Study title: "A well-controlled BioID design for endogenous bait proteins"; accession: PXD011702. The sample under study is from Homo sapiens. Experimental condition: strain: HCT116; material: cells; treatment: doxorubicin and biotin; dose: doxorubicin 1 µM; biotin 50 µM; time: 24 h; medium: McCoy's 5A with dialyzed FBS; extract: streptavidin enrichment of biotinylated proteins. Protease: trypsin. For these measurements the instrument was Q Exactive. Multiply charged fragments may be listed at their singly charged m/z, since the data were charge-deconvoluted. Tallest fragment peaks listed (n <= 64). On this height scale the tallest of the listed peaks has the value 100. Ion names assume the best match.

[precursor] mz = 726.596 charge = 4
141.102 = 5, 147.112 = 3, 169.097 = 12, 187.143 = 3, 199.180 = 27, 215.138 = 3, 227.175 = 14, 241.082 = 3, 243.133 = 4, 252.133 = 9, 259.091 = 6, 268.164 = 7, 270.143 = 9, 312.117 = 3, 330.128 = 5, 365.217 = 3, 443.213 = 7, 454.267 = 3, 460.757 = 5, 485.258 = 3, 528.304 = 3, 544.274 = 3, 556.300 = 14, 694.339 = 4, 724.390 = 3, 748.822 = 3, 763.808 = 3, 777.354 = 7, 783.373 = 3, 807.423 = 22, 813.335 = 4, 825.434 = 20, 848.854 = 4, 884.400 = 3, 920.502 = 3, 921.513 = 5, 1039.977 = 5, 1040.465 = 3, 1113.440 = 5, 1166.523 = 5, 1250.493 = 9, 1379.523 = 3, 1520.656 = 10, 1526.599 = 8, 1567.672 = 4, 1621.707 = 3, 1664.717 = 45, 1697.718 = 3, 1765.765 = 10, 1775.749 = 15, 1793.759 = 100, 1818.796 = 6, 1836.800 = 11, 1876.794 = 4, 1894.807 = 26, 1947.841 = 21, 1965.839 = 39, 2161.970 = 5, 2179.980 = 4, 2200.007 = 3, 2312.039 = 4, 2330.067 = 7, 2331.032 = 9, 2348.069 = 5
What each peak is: y1 +K at 147.11; y7 at 1113.44; y8 +H at 1250.49; y9 +E at 1379.52; y10 +F at 1526.60; y10 2+ at 763.81; y11 2+ +V at 813.34; y12 2+ +A at 848.85; y13 +P at 1793.76; y14 +T at 1894.81; y15 +A at 1965.84; y16 2+ +I at 1039.98; y17 +T at 2179.98; y19 +PA at 2348.07; y19 3+ at 783.37; b2 +II at 227.18; b4 +EE at 485.26; b5 +A at 556.30; b7 +PA at 724.39; b8 +T at 825.43; y13-H2O at 1775.75; y14-H2O at 1876.79; y15-H2O at 1947.84; y17-H2O at 2161.97; y19-H2O at 2330.07; y19-NH3 at 2331.03; b8-H2O at 807.42; b9-H2O at 920.50; a2 at 199.18; a5 at 528.30; internal AP-CO at 141.10; internal AP at 169.10; internal TI-CO at 187.14; internal TI at 215.14; internal EE-H2O at 241.08; internal IE at 243.13; internal PAT-H2O at 252.13; internal EE at 259.09; internal PAV at 268.16; internal PAT at 270.14; internal EEA-H2O at 312.12; internal EEA at 330.13; internal IEEA at 443.21; internal PATIA at 454.27; internal PAVFE at 544.27
Peptide matches:
1. IIEEAPATIATPAVFEHMEQC(+305.07)AVK - 80%
Observed mass: 2902.355 Da